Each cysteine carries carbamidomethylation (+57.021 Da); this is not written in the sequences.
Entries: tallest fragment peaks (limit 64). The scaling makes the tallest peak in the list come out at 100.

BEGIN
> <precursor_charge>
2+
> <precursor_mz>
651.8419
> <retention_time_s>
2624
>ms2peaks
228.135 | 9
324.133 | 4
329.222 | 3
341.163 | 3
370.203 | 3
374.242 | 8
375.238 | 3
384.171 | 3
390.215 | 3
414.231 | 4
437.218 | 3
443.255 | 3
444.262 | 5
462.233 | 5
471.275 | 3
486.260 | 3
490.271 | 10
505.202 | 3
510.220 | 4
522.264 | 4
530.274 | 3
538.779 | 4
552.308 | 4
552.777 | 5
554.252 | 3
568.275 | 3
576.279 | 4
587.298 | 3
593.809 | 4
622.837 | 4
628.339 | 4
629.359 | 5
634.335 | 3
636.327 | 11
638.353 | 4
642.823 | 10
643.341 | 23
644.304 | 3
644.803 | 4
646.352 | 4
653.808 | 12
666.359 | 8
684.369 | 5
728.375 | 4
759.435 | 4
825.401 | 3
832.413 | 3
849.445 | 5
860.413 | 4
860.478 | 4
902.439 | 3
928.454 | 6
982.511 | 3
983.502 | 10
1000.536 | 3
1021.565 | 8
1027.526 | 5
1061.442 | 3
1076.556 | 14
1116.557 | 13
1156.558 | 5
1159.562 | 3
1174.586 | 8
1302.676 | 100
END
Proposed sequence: unidentified

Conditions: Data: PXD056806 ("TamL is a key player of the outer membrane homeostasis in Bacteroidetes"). Origin (species): Flavobacterium johnsoniae. Protease for the digest: trypsin. Run on timsTOF Pro.